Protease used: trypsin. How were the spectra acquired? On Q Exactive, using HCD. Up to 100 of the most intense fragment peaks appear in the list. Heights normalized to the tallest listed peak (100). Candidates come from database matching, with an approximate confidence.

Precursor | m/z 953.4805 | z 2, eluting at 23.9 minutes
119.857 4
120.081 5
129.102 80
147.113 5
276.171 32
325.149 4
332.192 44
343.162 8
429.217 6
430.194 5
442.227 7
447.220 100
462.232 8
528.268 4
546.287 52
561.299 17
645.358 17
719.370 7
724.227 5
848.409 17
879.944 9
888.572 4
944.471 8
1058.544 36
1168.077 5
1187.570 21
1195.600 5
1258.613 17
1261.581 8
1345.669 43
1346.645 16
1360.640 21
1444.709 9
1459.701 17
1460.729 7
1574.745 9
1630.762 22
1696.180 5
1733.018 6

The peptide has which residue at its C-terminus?
Lysine, symbol K.

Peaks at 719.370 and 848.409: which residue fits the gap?
gap=129.039; residue=glutamate (E); residue mass=129.043

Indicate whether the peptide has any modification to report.
Yes, it is modified: deamidation on N15.

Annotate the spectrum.
y1 +K 147.11 | y3 +GQ 332.19 | y4 +N[Deamidated] 447.22 | y5 +V 546.29 | y6 +V 645.36 | y10 1058.54 | y11 +E 1187.57 | y12 +A 1258.61 | y13 +S 1345.67 | y14 +V 1444.71 | y16 +GE 1630.76 | y17^2 +K 879.94 | b2 +FK 276.17 | b4 +GE 462.23 | b5 +V 561.30 | b7 +SA 719.37 | b8 +E 848.41 | b12 1261.58 | b15 +VVN[Deamidated] 1574.75 | y1-H2O 129.10 | y4-NH3 430.19 | parent-H2O^2 944.47 | immonium F 120.08

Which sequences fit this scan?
{"FKGEVSAEGDQLVVN[Deamidated]GQK": "almost certain, 99%"}

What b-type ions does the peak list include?
b2, b4, b5, b7, b8, b12 and b15.

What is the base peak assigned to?
Peak at m/z 447.220, assigned y4: the last 4 residues (NGQK), charge 1+.

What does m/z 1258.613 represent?
The signal at m/z 1258.613 corresponds to y12, namely the last 12 residues (AEGDQLVVNGQK), charge 1+.

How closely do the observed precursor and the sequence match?
We calculate m/z 953.4813, so the error is -0.8 ppm.